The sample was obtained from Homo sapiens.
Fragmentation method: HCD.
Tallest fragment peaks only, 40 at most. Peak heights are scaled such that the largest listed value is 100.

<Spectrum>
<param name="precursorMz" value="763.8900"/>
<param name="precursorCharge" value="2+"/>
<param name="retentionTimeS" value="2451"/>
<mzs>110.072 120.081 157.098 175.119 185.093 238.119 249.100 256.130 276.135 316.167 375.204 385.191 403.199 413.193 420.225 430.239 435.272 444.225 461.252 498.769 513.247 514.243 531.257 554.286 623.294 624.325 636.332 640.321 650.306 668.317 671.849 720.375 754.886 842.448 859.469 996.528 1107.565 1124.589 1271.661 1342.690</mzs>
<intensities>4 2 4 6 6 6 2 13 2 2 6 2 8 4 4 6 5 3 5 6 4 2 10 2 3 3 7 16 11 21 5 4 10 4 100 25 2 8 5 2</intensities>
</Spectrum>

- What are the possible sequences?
    SPAFQHPPTEFIR (near certain)

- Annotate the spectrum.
  110.072 is imm. H | 120.081 is imm. F | 157.098 is a2+ | 175.119 is y1+ | 185.093 is b2+ | 238.119 is b3-H2O+ | 256.130 is b3+ | 276.135 is internal FQ | 316.167 is internal PAF | 375.204 is a4+ | 385.191 is b4-H2O+ | 403.199 is b4+ | 413.193 is internal FQH | 430.239 is y7++ | 435.272 is y3+ | 444.225 is internal PAFQ | 498.769 is y8++ | 513.247 is b5-H2O+ | 531.257 is b5+ | 554.286 is y9-NH3++ | 636.332 is y10++ | 640.321 is a6+ | 650.306 is b6-H2O+ | 668.317 is b6+ | 671.849 is y11++ | 720.375 is y12++ | 754.886 is precursor-H2O++ | 842.448 is y7-NH3+ | 859.469 is y7+ | 996.528 is y8+ | 1107.565 is y9-NH3+ | 1124.589 is y9+ | 1271.661 is y10+ | 1342.690 is y11+

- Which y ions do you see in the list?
  y1, y3, y7, y8, y9, y10, y11 and y12.

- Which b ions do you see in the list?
  b2, b3, b4, b5 and b6.

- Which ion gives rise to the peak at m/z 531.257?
  For m/z 531.257, the assignment is b5+: the first 5 residues (SPAFQ), charge 1+.

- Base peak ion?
  The identity of the m/z 859.469 peak is y7+: the last 7 residues (PPTEFIR), charge 1+.